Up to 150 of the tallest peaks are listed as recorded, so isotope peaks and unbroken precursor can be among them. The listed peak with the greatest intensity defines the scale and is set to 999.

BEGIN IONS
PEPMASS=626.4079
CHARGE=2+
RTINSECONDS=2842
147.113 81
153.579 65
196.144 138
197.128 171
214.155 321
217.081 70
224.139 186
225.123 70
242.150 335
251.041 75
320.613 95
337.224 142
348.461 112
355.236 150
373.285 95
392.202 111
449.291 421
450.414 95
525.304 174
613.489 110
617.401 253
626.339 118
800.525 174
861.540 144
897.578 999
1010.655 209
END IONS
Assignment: QILPSIVQLLK
Certainty: 0.99
PTMs: none; Elemental formula: C59H106N14O15; Share of listed intensity explained: 73%; Bond coverage: 5 of 10; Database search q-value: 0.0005; Precursor neutral mass: 1250.801 Da; Order taken from the database: Q1-I2, S5-Q8
Labelled peaks: y1 (147.113), y3 (373.285), y7 (800.525), y8 (897.578), y8 2+ (449.291), y9 (1010.655), b2 (242.150), b3 (355.236), b2-H2O (224.139), b2-NH3 (225.123), b3-H2O (337.224), a2 (214.155), prec-H2O 2+ (617.401), int PSIVQ (525.304)

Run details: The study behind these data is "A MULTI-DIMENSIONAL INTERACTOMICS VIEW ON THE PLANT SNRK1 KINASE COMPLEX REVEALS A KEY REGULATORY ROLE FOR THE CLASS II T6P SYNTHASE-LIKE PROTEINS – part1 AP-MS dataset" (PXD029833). Sampled organism(s): Arabidopsis thaliana. Protease used: trypsin.